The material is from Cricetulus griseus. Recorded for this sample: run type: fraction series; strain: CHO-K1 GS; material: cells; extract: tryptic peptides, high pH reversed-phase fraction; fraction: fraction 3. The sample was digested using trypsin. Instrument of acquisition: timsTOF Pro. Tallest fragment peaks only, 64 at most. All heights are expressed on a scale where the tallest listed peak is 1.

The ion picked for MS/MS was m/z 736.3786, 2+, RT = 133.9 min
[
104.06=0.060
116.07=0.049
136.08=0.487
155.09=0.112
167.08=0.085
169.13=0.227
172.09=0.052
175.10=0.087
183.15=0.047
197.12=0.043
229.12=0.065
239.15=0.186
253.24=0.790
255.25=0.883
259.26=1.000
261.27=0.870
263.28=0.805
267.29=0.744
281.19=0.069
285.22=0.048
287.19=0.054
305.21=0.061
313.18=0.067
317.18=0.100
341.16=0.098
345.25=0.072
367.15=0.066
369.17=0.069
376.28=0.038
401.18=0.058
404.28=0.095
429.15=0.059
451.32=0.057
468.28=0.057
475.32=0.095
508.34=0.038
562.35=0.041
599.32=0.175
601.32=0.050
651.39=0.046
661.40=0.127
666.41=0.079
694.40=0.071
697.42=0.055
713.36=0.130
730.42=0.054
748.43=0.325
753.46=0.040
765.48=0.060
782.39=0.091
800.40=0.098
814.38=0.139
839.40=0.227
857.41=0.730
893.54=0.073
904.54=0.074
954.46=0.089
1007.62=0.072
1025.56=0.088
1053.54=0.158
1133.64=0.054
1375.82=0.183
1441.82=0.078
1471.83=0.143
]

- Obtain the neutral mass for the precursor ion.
  Using (m/z − 1.00728) × 2, the mass is 1470.743 Da.

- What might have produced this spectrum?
  (+304.21)-YMNSGPVVAMV
Estimated probability: 0.99

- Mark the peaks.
  Imm-M = 104.06 | Imm-Y = 136.08 | cleaved tag = 305.21 | b1 = 468.28 | b2 = 599.32 | b3 = 713.36 | b4-H2O = 782.39 | b4 = 800.40 | b5-H2O = 839.40 | b5 = 857.41 | b6 = 954.46 | b7 = 1053.54

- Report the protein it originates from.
  Nucleoside diphosphate kinase (LOC100765627, G3HBD3), residues 67 to 77.

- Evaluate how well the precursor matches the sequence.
  The computed m/z is 736.3841; the error is therefore -7.4 ppm.

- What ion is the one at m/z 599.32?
  Ion: b2. m/z: 599.32. Corresponds to the first 2 residues (YM), charge 1+.

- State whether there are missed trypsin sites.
  No.